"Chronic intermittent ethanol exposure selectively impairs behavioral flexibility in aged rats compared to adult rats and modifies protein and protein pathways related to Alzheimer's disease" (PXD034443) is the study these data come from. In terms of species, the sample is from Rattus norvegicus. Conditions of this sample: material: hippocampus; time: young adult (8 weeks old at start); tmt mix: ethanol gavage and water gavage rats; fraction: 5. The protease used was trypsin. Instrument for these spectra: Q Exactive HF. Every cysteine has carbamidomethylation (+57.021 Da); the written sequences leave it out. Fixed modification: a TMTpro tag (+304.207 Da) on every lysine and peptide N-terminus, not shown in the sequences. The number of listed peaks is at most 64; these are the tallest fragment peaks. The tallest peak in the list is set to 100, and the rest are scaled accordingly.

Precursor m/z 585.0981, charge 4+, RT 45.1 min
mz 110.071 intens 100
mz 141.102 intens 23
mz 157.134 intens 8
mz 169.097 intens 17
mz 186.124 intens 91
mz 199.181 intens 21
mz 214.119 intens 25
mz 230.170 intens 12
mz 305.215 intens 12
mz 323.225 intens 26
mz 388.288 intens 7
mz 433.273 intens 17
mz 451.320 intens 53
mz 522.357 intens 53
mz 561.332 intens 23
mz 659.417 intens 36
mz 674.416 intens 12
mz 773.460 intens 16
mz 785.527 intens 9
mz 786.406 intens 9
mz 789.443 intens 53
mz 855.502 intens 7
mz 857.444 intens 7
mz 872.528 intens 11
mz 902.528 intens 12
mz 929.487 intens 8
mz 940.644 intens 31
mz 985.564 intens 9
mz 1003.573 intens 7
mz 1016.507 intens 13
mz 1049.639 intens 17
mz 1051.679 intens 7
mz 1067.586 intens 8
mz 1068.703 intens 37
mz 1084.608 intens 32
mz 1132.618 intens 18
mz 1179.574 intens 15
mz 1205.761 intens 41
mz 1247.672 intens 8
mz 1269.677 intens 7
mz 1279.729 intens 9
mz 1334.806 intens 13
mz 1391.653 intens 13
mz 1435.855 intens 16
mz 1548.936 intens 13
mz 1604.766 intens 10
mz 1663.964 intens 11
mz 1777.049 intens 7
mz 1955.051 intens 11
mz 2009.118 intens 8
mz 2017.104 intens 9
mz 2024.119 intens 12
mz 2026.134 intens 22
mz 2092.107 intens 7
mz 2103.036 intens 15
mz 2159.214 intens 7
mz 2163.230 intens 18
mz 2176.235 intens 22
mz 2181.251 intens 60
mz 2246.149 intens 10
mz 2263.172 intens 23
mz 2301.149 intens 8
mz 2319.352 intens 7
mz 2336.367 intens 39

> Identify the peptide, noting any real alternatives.
#1 QQLDLTEHQGKK (confidence 99%)

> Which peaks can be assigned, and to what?
Imm-H at 110.071; cleaved tag at 305.215; b1 at 433.273; y1 at 451.320; b2 at 561.332; b3 at 674.416; b4 at 789.443; b5 at 902.528; y3 at 940.644; b6-H2O at 985.564; b6 at 1003.573; y4-NH3 at 1051.679; y4 at 1068.703; b7 at 1132.618; y5 at 1205.761; b8 at 1269.677; y6 at 1334.806; y7 at 1435.855; y8 at 1548.936; y9 at 1663.964; y10 at 1777.049

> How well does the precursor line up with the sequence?
Error in ppm: 0.0 (calculated m/z 585.0981).

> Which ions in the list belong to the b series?
b1, b2, b3, b4, b5, b6, b7 and b8.

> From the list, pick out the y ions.
y1, y3, y4, y5, y6, y7, y8, y9 and y10.